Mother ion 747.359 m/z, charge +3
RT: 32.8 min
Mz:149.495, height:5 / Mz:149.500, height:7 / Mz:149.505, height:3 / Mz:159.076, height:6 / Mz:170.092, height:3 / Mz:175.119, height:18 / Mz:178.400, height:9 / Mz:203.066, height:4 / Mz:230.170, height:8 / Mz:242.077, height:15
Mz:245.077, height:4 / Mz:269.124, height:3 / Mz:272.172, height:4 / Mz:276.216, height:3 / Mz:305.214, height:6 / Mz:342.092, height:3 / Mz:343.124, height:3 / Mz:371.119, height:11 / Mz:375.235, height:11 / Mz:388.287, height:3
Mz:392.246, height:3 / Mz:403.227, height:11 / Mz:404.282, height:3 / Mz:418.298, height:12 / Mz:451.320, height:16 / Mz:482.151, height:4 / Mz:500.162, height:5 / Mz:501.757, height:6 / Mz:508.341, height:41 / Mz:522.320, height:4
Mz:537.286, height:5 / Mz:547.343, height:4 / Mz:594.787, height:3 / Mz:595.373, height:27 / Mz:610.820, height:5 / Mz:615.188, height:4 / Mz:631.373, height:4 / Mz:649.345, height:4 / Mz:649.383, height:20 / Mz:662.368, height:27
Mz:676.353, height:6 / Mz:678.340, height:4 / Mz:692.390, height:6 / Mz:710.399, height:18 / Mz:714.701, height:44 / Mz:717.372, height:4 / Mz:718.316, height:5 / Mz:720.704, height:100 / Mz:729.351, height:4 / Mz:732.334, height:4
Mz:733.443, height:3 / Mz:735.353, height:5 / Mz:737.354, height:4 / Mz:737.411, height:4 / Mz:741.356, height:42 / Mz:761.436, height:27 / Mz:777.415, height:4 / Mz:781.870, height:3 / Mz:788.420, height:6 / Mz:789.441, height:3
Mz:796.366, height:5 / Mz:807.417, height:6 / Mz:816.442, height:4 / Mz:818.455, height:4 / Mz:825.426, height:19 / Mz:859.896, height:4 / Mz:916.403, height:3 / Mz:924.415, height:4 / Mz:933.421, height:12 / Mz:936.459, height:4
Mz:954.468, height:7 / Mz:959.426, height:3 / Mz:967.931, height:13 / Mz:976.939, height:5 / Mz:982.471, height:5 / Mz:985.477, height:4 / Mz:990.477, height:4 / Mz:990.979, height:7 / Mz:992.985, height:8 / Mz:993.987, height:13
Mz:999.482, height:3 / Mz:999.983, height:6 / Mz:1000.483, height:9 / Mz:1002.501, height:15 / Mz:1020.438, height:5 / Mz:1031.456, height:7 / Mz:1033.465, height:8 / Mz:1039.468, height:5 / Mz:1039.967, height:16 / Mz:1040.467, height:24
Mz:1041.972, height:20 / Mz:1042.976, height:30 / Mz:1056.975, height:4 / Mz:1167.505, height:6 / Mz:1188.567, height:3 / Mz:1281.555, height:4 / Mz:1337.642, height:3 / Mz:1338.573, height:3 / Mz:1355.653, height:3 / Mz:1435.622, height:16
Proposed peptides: {"(tmtpro)-SQERPGNFY(ph)VSSESIR": 0.99}
Elemental formula: C87[13C]7H148N25[15N]2O34P | Calculated mass: 2239.0595 Da | Intensity explained: 27% | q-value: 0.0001 | Source protein: Phosphoinositide 3-kinase adapter protein 1 (PIK3AP1, Q6ZUJ8) | Measured neutral mass: 2239.055 Da | Residues the ladder does not order: Q2-E3, S11-E13
Explained peaks:
y1: 175.119
y3: 375.235
y6: 678.340
y7: 777.415
y8: 1020.438
y9: 1167.505
y10: 1281.555
y11: 1338.573
y12: 1435.622
y12 2+: 718.316
y13 2+: 796.366
b1: 392.246
b3: 649.345
b4 2+: 403.227
b7 2+: 537.286
b8 2+: 610.820
b9 2+: 732.334
b10 2+: 781.870
b13 2+: 933.421
b14 2+: 976.939
y15-NH3 2+: 916.403
b4-NH3: 788.420
b12-H2O 2+: 859.896
b13-H2O 2+: 924.415
b14-H2O 2+: 967.931
precursor-H3PO4 3+: 714.701
precursor-H2O 3+: 741.356
internal-PGN: 269.124
tag ion: 305.214

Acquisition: The sample originates from Homo sapiens. Sample details: extract: phosphopeptide enrichment (Fe-NTA). The protein sample was treated with trypsin for digestion. The instrument in this experiment was Orbitrap Fusion Lumos; ions were fragmented by HCD.